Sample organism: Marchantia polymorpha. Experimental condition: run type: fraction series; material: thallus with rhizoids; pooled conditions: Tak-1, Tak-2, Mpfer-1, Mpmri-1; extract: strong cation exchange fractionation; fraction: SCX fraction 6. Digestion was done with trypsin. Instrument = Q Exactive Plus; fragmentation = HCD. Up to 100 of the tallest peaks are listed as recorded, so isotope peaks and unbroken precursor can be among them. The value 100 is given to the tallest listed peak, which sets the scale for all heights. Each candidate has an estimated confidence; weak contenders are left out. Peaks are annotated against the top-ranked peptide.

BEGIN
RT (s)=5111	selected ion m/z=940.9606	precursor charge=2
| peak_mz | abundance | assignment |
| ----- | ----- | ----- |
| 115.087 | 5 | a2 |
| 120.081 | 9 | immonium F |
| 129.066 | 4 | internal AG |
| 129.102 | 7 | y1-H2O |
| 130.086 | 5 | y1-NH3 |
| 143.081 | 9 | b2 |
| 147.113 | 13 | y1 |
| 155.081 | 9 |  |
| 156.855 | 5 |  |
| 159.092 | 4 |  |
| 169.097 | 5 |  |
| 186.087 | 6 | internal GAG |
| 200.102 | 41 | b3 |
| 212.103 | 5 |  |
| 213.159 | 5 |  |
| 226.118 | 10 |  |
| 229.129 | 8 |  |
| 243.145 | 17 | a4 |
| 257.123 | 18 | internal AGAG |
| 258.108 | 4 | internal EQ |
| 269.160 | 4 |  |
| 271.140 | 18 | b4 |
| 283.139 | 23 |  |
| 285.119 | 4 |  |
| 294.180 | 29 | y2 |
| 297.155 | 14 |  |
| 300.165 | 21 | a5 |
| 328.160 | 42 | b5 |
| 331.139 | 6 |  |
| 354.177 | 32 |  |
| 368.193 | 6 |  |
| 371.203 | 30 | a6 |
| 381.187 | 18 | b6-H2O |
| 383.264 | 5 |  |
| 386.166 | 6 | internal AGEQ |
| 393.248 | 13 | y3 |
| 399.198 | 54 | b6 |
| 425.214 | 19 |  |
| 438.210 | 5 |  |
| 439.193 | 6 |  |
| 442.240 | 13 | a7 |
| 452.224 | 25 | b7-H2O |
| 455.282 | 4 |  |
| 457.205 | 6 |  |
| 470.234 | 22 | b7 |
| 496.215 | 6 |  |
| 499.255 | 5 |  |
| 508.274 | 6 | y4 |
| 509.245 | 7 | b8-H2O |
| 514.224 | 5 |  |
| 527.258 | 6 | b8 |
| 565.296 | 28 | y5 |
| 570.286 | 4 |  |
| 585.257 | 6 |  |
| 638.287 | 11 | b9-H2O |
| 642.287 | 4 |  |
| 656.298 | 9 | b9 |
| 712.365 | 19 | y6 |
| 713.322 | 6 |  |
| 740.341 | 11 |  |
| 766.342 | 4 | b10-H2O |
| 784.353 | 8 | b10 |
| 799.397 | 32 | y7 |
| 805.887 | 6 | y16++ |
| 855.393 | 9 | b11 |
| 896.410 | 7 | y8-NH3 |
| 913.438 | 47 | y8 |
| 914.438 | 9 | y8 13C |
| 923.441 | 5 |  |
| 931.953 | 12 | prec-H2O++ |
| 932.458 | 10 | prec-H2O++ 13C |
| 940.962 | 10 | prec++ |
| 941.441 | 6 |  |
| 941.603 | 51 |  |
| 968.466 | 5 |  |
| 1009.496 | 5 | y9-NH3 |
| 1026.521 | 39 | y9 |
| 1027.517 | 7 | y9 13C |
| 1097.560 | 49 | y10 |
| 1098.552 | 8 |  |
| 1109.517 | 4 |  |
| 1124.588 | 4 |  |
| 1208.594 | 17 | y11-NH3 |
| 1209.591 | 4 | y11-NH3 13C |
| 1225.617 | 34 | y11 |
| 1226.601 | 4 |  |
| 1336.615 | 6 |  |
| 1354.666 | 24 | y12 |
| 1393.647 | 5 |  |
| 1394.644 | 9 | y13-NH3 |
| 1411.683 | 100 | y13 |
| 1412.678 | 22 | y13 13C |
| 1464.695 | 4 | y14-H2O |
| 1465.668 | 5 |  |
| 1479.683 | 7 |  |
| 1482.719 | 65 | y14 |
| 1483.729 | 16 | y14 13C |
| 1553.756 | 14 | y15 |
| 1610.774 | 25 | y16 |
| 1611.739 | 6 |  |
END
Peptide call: AAGAGAAGEQALNSFGDVFK
Probability: 0.99
Mods: none
Elemental formula: C82H125N23O28
Error: +0.1 ppm
Share of listed intensity explained: 76%
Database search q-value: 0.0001
Stretches of unproven order: none